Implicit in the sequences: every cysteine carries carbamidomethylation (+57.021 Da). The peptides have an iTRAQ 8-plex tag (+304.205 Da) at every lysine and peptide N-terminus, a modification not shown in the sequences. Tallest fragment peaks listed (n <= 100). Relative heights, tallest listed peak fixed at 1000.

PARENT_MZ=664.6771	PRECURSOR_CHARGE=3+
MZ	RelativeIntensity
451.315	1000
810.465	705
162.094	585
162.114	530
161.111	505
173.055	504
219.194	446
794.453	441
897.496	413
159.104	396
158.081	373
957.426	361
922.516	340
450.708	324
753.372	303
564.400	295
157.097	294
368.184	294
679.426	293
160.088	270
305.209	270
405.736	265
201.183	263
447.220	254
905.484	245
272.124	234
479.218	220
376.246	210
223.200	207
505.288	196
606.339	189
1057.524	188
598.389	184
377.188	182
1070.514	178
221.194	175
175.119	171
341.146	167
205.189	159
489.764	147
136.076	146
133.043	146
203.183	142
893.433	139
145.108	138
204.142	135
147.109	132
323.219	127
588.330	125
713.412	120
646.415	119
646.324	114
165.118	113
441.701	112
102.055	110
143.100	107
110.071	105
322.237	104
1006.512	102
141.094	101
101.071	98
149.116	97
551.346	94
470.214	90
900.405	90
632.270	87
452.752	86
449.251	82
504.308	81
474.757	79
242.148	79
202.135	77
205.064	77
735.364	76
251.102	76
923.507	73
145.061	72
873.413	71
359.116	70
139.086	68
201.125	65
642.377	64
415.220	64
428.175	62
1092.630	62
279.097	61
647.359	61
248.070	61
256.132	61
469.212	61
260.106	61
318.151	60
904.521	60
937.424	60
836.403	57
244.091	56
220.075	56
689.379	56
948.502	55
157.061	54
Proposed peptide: AETM(ox)M(ox)GLQDDLK
Estimated confidence: near certain, 99%
Could also be: none
Modifications: oxidation on M4 and oxidation on M5
Intensity explained: 30%
Bonds covered: 11 of 11
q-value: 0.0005
Protein match: Translation initiation factor eIF2B subunit alpha (PTTT1_LOCUS46245, A0A8J9SHF2)
Position in protein: 16-27
Protein's organism: Phaeodactylum tricornutum
Neutral mass: 1991.009 Da
Order not shown by the fragments: none
Fragment assignments: Q immonium (101.071) | E immonium (102.055) | whole tag (305.209) | internal QDD (359.116) | b1 (376.246) | y1 (451.315) | y5-H2O 2+ (452.752) | b2 (505.288) | y2 (564.400) | b3-H2O (588.330) | b3 (606.339) | y3 (679.426) | b4-CH4SO (689.379) | b4-H2O (735.364) | b4 (753.372) | y4 (794.453) | b5-CH4SO (836.403) | b6-CH4SO (893.433) | b5 (900.405) | y5-NH3 (905.484) | y5 (922.516) | b6 (957.426) | b7-CH4SO (1006.512) | b7 (1070.514) | y7 (1092.630)

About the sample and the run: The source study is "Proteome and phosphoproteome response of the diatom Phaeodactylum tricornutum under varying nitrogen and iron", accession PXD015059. Sample origin: Phaeodactylum tricornutum. Experimental condition: material: cells. Protease: trypsin. The mass spectrometer was LTQ Orbitrap Velos.